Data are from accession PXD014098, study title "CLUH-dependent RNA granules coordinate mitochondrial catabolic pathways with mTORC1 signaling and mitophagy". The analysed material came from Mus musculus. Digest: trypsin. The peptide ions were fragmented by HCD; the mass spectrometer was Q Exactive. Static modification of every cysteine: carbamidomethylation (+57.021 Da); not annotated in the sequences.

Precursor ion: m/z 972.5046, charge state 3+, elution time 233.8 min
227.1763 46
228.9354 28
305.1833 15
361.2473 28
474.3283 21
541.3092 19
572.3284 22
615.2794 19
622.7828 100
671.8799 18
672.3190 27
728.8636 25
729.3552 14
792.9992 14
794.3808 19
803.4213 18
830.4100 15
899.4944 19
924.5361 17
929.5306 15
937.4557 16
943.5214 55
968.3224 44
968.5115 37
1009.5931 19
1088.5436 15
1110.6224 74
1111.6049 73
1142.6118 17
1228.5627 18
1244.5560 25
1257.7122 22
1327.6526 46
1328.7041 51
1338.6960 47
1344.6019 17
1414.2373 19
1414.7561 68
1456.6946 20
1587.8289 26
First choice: (ac)-ADLRQLM(ox)DNEVLMAFTSYATIILTK
Match confidence: 90%
Chemical formula: C129H211N31O41S2 | Theoretical neutral mass: 2914.4820 Da | Precursor error: +3.4 ppm | Intensity explained: 25% | Cleavages seen: 8 of 24 | Species: Mus musculus | Observed mass: 2914.492 Da | Order taken from the database: A1-E10, F15-T16, S17-I21, L23-K25
Peak assignments: 361.2473 is y3, 474.3283 is y4, 1009.5931 is y9, 1257.7122 is y11, 1244.5560 is b10, 622.7828 is b10²⁺, 672.3190 is b11²⁺, 1456.6946 is b12, 728.8636 is b12²⁺, 794.3808 is b13²⁺